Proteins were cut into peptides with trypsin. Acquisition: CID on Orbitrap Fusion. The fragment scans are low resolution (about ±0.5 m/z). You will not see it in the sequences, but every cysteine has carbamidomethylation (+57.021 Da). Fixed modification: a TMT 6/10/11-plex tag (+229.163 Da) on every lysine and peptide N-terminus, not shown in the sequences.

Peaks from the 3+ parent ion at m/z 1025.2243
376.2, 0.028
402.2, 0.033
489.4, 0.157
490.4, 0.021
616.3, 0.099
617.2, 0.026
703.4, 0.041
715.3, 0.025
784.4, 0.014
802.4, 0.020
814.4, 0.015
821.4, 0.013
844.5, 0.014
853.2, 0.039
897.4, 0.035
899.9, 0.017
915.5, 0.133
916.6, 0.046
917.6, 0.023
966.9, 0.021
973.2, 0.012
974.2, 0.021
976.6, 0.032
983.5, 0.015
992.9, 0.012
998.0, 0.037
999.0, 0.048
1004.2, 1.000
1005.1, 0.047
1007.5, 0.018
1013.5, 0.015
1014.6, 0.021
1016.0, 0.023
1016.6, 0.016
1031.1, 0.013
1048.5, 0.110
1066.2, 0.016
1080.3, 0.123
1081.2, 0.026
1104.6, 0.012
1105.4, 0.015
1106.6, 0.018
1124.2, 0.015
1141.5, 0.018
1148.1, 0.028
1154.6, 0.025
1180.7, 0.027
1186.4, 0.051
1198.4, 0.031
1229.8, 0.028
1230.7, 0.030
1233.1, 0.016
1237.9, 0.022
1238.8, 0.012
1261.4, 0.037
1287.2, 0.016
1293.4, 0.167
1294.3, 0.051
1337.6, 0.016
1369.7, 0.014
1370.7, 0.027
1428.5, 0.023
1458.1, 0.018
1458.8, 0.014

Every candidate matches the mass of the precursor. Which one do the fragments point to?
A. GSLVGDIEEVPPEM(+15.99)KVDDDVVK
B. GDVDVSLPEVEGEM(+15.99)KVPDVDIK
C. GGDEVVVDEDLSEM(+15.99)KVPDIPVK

Choice B, GDVDVSLPEVEGEM(+15.99)KVPDVDIK.

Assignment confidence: almost certain
Labelled peaks:
ion	m/z
y1	376.2
b2	402.2
y2	489.4
y2 isotope	490.4
b4	616.3
b4 isotope	617.2
y4	703.4
b5	715.3
b6	802.4
y11²⁺	853.2
y6 or b7	915.5
y13²⁺	966.9
y7	1014.6
y15²⁺ or b16²⁺	1080.3
y18²⁺	1229.8
b20²⁺	1293.4
b11	1369.7